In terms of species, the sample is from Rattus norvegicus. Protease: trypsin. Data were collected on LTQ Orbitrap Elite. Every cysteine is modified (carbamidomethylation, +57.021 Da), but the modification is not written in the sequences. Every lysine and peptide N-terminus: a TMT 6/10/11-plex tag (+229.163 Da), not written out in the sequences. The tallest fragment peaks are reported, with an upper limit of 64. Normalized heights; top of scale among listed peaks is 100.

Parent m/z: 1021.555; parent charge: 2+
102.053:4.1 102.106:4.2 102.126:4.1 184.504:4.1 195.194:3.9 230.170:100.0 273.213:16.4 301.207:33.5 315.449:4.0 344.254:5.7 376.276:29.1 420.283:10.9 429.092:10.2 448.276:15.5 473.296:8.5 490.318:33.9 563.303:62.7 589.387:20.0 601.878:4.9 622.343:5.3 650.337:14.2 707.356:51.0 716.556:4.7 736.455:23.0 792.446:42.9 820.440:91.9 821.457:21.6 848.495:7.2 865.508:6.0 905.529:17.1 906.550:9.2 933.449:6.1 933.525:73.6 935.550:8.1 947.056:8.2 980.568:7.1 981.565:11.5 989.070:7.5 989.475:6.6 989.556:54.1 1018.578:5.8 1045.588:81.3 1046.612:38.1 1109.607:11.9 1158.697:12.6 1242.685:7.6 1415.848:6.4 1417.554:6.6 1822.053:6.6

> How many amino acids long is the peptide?
Number of residues: 14.

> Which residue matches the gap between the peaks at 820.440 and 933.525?
The residue mass of leucine or isoleucine (L/I) is 113.084, which matches the gap of 113.085.

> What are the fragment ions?
376.276 [y1 +K] | 490.318 [y2 +N] | 589.387 [y3 +V] | 736.455 [y4 +F] | 301.207 [b1 +A] | 448.276 [b2 +F] | 563.303 [b3 +D] | 650.337 [b4 +S] | 707.356 [b5 +G] | 820.440 [b6 +I] | 933.525 [b7 +I] | 473.296 [y2-17] | 1045.588 [y7-64] | 273.213 [a1] | 420.283 [a2] | 622.343 [a4] | 792.446 [a6] | 905.529 [a7] | 989.556 [precursor-64^2] | 230.170 [tag ion]

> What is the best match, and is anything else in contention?
AFDSGIIPM[+15.9949]EFVNK (almost certain)